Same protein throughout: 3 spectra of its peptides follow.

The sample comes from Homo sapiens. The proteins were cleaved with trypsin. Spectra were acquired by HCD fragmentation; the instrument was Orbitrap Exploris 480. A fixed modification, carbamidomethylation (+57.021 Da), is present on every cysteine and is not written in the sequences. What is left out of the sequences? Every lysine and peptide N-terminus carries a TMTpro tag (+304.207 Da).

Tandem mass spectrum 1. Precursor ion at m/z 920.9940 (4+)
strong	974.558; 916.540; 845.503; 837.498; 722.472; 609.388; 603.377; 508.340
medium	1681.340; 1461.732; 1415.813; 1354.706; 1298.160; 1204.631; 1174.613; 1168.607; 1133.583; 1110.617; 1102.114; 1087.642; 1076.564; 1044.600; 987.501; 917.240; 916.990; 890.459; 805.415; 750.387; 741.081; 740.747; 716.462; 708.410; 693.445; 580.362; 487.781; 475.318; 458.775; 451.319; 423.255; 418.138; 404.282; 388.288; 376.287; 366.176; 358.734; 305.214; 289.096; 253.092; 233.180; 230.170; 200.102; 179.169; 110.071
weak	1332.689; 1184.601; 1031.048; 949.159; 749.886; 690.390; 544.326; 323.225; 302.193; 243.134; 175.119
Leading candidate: VAQLEAQCQEPCKDTVQIHDITGK
How sure: almost certain, 99%
Annotated peaks:
* 110.07 = H immonium
* 200.10 = internal-AQ
* 243.13 = internal-LE
* 253.09 = internal-HD
* 289.10 = internal-QC
* 305.21 = intact tag
* 366.18 = internal-IHD
* 376.29 = a1+
* 404.28 = b1+
* 418.14 = internal-CQE
* 451.32 = y1+
* 475.32 = b2+
* 487.78 = y6++
* 508.34 = y2+
* 544.33 = y7++
* 603.38 = b3+
* 609.39 = y3+
* 690.39 = internal-PCK
* 708.41 = y10++
* 716.46 = b4+
* 722.47 = y4+
* 740.75 = y14+++
* 741.08 = y14+++ M+1
* 805.42 = internal-PCKD
* 837.50 = y5+
* 845.50 = b5+
* 916.54 = b6+
* 974.56 = y6+
* 1044.60 = b7+
* 1087.64 = y7+
* 1102.11 = y14-NH3++
* 1110.62 = y14++
* 1133.58 = b14++
* 1204.63 = b8+
* 1332.69 = b9+
* 1415.81 = y10+
* 1461.73 = b10+

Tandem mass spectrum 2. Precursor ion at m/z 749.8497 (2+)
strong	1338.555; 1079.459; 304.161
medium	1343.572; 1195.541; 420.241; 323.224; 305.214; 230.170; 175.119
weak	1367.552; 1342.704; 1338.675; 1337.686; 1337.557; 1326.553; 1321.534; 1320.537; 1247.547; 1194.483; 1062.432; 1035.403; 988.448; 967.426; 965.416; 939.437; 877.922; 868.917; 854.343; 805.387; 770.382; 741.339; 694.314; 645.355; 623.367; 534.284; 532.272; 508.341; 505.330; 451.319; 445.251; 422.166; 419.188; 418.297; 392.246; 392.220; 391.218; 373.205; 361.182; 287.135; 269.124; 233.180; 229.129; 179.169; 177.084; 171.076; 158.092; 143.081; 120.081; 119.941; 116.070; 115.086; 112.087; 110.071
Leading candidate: DNCCILDER
How sure: almost certain, 99%
Annotated peaks:
* 112.09 = R-NH3 immonium
* 158.09 = y1-NH3+
* 175.12 = y1+
* 287.14 = y2-NH3+
* 304.16 = y2+
* 305.21 = intact tag
* 392.25 = a1+
* 419.19 = y3+
* 420.24 = b1+
* 532.27 = y4+
* 534.28 = b2+
* 645.36 = y5+
* 694.31 = b3+
* 741.34 = precursor-NH3++
* 805.39 = y6+
* 854.34 = b4+
* 939.44 = a5+
* 965.42 = y7+
* 967.43 = b5+
* 1062.43 = y8-NH3+
* 1079.46 = y8+
* 1195.54 = b7+

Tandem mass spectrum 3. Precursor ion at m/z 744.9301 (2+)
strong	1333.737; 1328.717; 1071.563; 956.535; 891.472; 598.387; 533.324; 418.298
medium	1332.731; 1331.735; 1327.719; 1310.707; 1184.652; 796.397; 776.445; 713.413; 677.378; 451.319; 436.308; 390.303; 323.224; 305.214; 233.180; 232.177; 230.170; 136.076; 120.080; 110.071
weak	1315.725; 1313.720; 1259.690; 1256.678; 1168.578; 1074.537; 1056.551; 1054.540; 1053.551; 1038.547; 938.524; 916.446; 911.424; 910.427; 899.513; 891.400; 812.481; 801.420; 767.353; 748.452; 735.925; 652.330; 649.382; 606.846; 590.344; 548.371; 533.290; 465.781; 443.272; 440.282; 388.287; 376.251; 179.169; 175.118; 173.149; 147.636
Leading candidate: LDGSVDFK
How sure: almost certain, 99%
Annotated peaks:
* 120.08 = F immonium
* 305.21 = intact tag
* 390.30 = a1+
* 418.30 = b1+
* 451.32 = y1+
* 533.32 = b2+
* 590.34 = b3+
* 598.39 = y2+
* 649.38 = a4+
* 677.38 = b4+
* 713.41 = y3+
* 735.93 = precursor-H2O++
* 748.45 = a5+
* 776.45 = b5+
* 812.48 = y4+
* 891.47 = b6+
* 899.51 = y5+
* 938.52 = y6-H2O+
* 956.54 = y6+
* 1038.55 = b7+
* 1053.55 = y7-H2O+
* 1054.54 = y7-NH3+
* 1071.56 = y7+

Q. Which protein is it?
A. Fibrinogen gamma chain (FGG, P02679).

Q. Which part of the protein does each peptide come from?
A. DNCCILDER (32-40), VAQLEAQCQEPCKDTVQIHDITGK (154-177), LDGSVDFK (224-231).

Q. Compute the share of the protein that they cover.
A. Together they cover 41 out of 453 residues (9%).